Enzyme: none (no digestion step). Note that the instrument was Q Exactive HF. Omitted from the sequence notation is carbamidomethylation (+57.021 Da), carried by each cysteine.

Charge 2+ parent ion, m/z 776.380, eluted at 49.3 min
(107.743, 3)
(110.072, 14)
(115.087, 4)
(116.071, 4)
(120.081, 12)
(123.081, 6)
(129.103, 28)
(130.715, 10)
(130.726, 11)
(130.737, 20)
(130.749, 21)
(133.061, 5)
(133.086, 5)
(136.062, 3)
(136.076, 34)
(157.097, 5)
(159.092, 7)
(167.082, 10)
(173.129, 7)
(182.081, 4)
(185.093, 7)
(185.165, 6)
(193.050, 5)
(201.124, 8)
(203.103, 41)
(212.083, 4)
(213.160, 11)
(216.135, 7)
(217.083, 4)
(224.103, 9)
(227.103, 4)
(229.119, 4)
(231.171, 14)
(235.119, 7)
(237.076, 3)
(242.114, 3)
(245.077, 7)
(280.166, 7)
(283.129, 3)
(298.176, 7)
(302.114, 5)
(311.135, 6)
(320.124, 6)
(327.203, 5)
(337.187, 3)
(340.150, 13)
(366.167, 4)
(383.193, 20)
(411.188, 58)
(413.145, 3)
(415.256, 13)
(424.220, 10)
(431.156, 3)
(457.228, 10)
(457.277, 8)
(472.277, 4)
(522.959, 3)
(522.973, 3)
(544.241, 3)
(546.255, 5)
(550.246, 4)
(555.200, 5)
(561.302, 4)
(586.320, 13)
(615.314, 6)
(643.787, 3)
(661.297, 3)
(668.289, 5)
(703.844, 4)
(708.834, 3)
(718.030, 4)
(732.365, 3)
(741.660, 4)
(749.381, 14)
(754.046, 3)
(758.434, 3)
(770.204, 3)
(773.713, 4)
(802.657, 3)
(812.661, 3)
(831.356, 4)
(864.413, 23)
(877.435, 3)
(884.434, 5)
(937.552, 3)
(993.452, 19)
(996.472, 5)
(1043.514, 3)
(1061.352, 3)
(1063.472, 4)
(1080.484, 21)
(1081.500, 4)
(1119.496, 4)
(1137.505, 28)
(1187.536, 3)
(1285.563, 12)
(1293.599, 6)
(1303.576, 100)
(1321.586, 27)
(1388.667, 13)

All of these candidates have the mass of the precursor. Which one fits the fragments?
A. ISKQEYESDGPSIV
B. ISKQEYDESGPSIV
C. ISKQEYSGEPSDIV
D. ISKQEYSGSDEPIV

B: ISKQEYDESGPSIV. The counts of b and y ions that match are 11 for A, 13 for B, 7 for C and 7 for D.

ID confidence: near certain
Interpreted peaks:
- 231.171: y2 +IV
- 415.256: y4 +PS
- 472.277: y5 +G
- 201.124: b2 +IS
- 457.277: b4 +KQ
- 586.320: b5 +E
- 749.381: b6 +Y
- 864.413: b7 +D
- 993.452: b8 +E
- 1080.484: b9 +S
- 1137.505: b10 +G
- 1321.586: b12 +PS
- 661.297: b12++
- 213.160: y2-H2O
- 732.365: b6-NH3
- 1119.496: b10-H2O
- 1303.576: b12-H2O
- 708.834: b13-H2O++
- 173.129: a2
- 1293.599: a12
- 224.103: internal-SGP-H2O
- 242.114: internal-SGP
- 280.166: internal-PSI-H2O
- 298.176: internal-PSI
- 136.076: imm Y